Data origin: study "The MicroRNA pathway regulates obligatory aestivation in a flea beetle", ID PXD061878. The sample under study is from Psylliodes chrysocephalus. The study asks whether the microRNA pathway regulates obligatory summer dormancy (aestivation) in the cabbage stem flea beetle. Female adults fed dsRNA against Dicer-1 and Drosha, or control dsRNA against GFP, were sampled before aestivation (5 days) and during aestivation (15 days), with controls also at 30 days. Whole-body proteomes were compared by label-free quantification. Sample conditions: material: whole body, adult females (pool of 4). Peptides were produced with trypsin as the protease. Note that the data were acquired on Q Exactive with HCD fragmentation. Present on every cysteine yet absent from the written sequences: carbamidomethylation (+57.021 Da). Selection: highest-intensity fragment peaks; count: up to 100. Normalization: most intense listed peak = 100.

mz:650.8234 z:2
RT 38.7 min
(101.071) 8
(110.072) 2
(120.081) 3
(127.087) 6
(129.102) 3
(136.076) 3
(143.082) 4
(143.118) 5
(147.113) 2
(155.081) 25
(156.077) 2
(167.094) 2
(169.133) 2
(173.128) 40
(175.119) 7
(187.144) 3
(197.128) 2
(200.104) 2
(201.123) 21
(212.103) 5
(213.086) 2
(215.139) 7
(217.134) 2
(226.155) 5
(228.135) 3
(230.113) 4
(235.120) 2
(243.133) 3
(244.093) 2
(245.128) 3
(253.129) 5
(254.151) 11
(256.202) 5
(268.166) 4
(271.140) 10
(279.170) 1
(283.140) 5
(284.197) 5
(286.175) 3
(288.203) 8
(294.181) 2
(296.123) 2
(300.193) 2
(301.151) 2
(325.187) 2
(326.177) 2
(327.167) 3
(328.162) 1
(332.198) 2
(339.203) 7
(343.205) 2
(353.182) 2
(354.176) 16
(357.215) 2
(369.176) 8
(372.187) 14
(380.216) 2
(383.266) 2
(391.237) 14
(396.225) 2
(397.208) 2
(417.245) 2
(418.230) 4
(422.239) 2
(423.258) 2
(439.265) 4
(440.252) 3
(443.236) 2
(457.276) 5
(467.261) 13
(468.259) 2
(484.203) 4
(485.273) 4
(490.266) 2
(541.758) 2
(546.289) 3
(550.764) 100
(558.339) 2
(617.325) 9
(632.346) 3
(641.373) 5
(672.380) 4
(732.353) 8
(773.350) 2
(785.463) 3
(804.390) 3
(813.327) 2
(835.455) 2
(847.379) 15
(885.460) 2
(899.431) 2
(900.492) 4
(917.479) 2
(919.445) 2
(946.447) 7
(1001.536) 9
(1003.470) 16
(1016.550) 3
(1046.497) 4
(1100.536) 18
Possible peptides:
1. SIPGVDDAEELR 99%
Chemical formula: C54H89N15O22; Share of listed intensity explained: 51%; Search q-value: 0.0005; From protein: Myosin heavy chain, muscle (PSYICH_LOCUS1747, A0A9P0CBR1); Residues: 318-329; Observed mass: 1299.632 Da; Termini: one end was not made by the enzyme
Ion assignments: internal PG-CO = 127.087, internal PG = 155.081, a2 = 173.128, y1 = 175.119, b2 = 201.123, internal EL-CO = 215.139, internal EL = 243.133, internal PGV = 254.151, internal IPG = 268.166, y2 = 288.203, internal PGVD = 369.176, y3 = 417.245, internal PGVDD = 484.203, y10-H2O++ = 541.758, y4 = 546.289, y10++ = 550.764, y5 = 617.325, y6 = 732.353, y7 = 847.379, y8 = 946.447, y9 = 1003.470